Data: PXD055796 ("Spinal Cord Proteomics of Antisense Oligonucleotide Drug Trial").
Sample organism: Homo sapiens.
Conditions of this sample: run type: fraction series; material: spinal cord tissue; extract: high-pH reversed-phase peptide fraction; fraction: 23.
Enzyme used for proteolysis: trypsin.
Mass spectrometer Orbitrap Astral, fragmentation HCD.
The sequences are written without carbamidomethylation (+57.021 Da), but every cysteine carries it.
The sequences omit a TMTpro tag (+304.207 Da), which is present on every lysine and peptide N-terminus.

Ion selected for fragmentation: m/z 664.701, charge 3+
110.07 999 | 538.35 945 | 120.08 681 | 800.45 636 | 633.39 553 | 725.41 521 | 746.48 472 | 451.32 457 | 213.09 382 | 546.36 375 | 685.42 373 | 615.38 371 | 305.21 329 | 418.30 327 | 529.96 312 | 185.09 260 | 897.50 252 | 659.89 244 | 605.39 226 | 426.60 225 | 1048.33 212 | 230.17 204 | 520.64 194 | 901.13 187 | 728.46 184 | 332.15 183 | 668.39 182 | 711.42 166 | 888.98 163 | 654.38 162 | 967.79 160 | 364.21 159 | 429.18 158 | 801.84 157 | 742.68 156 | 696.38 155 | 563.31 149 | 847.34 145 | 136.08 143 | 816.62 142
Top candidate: LQSLFDSPDFSK
Match confidence: almost certain
Modifications: only the fixed ones
Calculated mass: 1991.0861 Da
Explained intensity: 57%
Species: Homo sapiens
Identified fragments:
451.32  y1
538.35  y2
685.42  y3
800.45  y4
897.50  y5
418.30  b1
546.36  b2
633.39  b3
746.48  b4
668.39  y3-NH3
615.38  b3-H2O
728.46  b4-H2O
605.39  a3
185.09  internal SP
213.09  internal PD
120.08  imm F
305.21  tag ion